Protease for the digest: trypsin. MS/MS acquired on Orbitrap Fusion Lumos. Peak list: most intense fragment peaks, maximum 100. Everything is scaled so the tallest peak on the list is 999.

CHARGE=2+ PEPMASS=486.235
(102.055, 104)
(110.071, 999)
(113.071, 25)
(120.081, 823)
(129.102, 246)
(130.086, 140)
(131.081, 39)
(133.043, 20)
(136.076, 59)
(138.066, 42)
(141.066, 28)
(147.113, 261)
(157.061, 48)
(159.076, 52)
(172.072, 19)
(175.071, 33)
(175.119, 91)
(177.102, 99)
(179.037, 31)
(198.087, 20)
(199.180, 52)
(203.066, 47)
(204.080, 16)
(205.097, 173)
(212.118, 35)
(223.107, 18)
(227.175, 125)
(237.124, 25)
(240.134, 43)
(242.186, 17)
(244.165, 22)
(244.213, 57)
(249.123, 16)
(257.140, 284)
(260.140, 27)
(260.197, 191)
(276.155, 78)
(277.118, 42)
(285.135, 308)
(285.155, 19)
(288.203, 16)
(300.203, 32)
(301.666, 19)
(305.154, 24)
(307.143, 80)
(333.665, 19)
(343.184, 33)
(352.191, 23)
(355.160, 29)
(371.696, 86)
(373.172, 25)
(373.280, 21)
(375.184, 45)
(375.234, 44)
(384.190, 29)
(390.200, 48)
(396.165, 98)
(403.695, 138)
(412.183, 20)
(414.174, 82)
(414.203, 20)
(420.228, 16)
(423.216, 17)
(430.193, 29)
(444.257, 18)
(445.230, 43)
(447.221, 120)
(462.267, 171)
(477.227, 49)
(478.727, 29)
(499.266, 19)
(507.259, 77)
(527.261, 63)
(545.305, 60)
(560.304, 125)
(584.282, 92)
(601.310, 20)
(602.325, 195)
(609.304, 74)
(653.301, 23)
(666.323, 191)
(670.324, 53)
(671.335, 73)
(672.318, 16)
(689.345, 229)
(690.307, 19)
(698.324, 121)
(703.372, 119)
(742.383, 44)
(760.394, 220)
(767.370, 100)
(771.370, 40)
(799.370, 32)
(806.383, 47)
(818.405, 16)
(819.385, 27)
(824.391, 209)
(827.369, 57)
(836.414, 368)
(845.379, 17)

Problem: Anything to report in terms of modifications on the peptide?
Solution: Yes, the peptide is modified: oxidation on M5.

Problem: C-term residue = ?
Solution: Arginine [R].

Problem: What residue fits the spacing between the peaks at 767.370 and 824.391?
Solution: The residue mass of glycine (G) is 57.021, which matches the gap of 57.021.

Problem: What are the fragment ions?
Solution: y1 +R 175.119 | y2 +I 288.203 | y3 +S 375.234 | y4 +S 462.267 | y5 +M(ox) 609.304 | y5²⁺ 305.154 | y6 +G 666.323 | y6²⁺ 333.665 | y7 +T 767.370 | y7²⁺ 384.190 | y8 +G 824.391 | b2 +FG 205.097 | y4-H2O 444.257 | y5-CH4SO 545.305 | y6-CH4SO 602.325 | y6-CH4SO²⁺ 301.666 | y7-CH4SO 703.372 | y7-CH4SO²⁺ 352.191 | y7-H2O²⁺ 375.184 | y8-CH4SO 760.394 | y8-H2O 806.383 | y8-H2O²⁺ 403.695 | a2 177.102 | precursor-H2O²⁺ 477.227 | F immonium 120.081

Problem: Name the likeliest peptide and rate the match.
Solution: FGTGM(ox)SSIR
Match confidence: 99%
Other possibilities: none close
Apparently also in the isolation window: SDTYSIC(cam)K, charge 2, m/z 487.22; its peaks: y1 147.113 | b2 203.066 | y2 307.143 | y3 420.228 | y4 507.259 | y5 670.324 | y6 771.370